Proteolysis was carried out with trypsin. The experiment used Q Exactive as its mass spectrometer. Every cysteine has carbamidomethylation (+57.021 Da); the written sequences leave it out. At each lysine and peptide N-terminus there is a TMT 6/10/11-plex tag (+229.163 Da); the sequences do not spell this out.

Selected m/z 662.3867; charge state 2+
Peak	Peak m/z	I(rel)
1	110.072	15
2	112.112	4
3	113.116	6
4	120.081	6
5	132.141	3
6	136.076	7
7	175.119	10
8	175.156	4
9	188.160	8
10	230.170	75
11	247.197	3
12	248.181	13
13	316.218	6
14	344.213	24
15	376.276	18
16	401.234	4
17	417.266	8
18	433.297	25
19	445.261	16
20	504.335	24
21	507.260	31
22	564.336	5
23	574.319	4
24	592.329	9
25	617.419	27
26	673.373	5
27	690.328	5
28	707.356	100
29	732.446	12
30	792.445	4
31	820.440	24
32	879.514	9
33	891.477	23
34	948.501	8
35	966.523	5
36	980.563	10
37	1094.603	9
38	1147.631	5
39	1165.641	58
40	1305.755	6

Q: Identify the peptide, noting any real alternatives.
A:
- NTFDIAGK, 0.99

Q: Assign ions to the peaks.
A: 120.081 [immonium F] | 230.170 [intact tag] | 316.218 [a1] | 344.213 [b1] | 376.276 [y1] | 417.266 [a2] | 433.297 [y2] | 445.261 [b2] | 504.335 [y3] | 564.336 [a3] | 574.319 [b3-H2O] | 592.329 [b3] | 617.419 [y4] | 690.328 [b4-NH3] | 707.356 [b4] | 732.446 [y5] | 792.445 [a5] | 820.440 [b5] | 879.514 [y6] | 891.477 [b6] | 948.501 [b7] | 980.563 [y7]

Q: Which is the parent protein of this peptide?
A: Small ribosomal subunit protein uS4 (rpsD, P66562), residues 70 to 77.

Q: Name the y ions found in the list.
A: y1, y2, y3, y4, y5, y6 and y7.